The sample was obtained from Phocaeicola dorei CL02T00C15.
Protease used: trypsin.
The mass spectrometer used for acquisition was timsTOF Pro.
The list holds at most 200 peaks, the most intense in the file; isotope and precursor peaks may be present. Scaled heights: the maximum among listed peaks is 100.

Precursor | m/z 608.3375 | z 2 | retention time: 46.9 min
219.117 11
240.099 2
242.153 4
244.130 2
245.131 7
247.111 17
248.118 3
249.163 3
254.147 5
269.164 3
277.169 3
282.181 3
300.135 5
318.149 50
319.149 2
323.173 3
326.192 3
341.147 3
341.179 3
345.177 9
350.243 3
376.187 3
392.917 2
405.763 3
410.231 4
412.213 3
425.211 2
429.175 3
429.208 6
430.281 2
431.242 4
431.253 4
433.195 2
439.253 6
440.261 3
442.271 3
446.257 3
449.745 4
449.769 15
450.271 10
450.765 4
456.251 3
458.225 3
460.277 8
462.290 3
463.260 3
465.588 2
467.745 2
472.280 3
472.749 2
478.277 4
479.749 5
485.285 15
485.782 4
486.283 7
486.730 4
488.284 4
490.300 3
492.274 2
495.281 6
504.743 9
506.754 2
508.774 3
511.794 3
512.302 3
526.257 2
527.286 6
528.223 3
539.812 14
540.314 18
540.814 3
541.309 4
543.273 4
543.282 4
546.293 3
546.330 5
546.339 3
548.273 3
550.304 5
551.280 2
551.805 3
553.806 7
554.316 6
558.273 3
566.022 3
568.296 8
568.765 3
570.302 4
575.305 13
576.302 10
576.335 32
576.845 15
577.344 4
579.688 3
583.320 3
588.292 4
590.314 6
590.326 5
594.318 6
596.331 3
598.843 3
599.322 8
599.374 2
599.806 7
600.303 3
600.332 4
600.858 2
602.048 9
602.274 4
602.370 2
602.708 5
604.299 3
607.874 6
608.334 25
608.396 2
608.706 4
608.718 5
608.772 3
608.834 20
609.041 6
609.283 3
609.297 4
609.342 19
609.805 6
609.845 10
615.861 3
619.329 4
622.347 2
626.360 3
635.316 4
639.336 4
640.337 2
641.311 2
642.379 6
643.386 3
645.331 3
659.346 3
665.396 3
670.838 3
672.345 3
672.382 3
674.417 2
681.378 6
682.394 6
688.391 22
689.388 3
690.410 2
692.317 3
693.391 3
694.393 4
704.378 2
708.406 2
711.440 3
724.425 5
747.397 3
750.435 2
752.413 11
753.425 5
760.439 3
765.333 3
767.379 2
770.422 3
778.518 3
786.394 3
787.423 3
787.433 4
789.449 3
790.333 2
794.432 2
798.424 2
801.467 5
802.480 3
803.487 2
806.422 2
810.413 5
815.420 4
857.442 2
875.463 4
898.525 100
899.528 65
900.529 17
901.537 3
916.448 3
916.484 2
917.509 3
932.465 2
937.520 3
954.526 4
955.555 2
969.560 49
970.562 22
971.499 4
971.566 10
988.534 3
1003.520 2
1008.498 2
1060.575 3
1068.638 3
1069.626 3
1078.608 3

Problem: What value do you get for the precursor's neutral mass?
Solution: Taking the proton mass 1.00728 off the m/z and then multiplying by 2 gives 1214.660 Da.

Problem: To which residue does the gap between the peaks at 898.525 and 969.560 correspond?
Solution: The step is 71.035; alanine (A) has residue mass 71.037 and matches it.

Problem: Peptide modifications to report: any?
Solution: Yes, it has oxidation on M1.

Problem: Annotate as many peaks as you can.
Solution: {"460.277": "y4", "575.305": "y5", "688.391": "y6", "801.467": "y7", "898.525": "y8", "449.769": "y8^2", "969.560": "y9", "485.285": "y9^2", "1068.638": "y10", "247.111": "b2", "318.149": "b3", "442.271": "y4-18", "558.273": "y5-17", "300.135": "b3-18", "219.117": "a2", "576.335": "prec-64^2", "608.334": "prec^2", "282.181": "int API", "439.253": "int PILD", "568.296": "int PILDE", "681.378": "int PILDEL", "319.149": "b3+i", "450.271": "y8^2+i", "485.782": "y9^2+i", "689.388": "y6+i", "899.528": "y8+i", "900.529": "y8+2i", "901.537": "y8+3i", "970.562": "y9+i", "971.566": "y9+2i"}

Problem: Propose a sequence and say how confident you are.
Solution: M[+15.9949]VAPILDELAK
ID confidence: confident

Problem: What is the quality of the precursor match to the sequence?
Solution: The calculated value is m/z 608.3363, and the resulting error is +2.0 ppm.

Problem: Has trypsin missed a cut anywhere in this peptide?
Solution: None.

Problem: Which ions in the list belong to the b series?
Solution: b2 and b3.

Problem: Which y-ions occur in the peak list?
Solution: y4, y5, y6, y7, y8, y9 and y10.